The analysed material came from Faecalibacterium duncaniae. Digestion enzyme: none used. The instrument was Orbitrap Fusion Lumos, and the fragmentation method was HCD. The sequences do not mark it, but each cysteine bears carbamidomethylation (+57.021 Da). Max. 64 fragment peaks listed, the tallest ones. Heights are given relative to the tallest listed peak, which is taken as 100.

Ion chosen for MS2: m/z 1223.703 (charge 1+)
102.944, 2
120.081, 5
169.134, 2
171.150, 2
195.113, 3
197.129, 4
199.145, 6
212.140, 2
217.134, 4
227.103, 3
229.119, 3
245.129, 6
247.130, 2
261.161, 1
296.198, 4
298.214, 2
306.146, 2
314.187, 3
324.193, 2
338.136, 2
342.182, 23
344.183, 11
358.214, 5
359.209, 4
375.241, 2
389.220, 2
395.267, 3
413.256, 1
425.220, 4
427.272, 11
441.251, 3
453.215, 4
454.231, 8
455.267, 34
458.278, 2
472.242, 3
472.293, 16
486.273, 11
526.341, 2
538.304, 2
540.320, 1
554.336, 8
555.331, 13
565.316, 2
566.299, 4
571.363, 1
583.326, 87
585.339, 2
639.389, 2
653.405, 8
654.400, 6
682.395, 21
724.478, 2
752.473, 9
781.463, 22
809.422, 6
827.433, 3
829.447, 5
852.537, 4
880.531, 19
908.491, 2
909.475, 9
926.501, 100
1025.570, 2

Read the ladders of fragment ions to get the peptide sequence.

The 1+ precursor ion, m/z 1223.703, has neutral mass 1222.696 Da.

y series | from C-terminus | start H2O + H+ (19.018):
y2 247.130: +228.112 = tentatively D + L/I, or E + V, or M + P, order unknown
y3 344.183: +97.053 = P
y4 472.242: +128.059 = Q
y(n) 829.447: +357.205 = an unresolved gap
y(n) 926.501: +97.054 = P
y(n) 1025.570: +99.069 = V
What is left from the last y ion to MH+: 198.13 = a gap consistent with V + V

b ions, from the N-terminus, starting at a proton (1.007):
b2 199.145: +198.138 = a gap consistent with V + V
b3 298.214: +99.069 = V
b4 395.267: +97.053 = P
b6 639.389: +244.122 = tentatively F + P, or L/I + M, order unknown
b7 752.473: +113.084 = L/I
b8 880.531: +128.058 = Q
Last b -> MH+ - H2O (whole peptide): 325.16 = an unresolved gap

That gives <gap 198.138>VP<gap 244.122>LQP<gap 228.112>; these steps do not settle the rest. L stands for leucine or isoleucine, which have the same mass.

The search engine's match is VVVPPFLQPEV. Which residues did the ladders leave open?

- VV: calculated 198.137, observed 198.138
- PF: calculated 244.121, observed 244.122
- EV: calculated 228.111, observed 228.112
The peptide's calculated mass is 1222.696 Da.

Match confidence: 99%
Peaks accounted for:
- 247.130: y2
- 344.183: y3
- 472.242: y4
- 829.447: y7
- 926.501: y8
- 1025.570: y9
- 199.145: b2
- 298.214: b3
- 395.267: b4
- 639.389: b6
- 752.473: b7
- 880.531: b8
- 229.119: y2-18
- 454.231: y4-18
- 908.491: y8-18
- 909.475: y8-17
- 171.150: a2
- 724.478: a7
- 852.537: a8
- 296.198: VVP internal
- 342.182: PPF internal
- 358.214: PFL internal
- 389.220: FLQ internal
- 441.251: VPPF internal
- 455.267: PPFL internal
- 486.273: PFLQ internal
- 583.326: PPFLQ internal
- 120.081: imm. F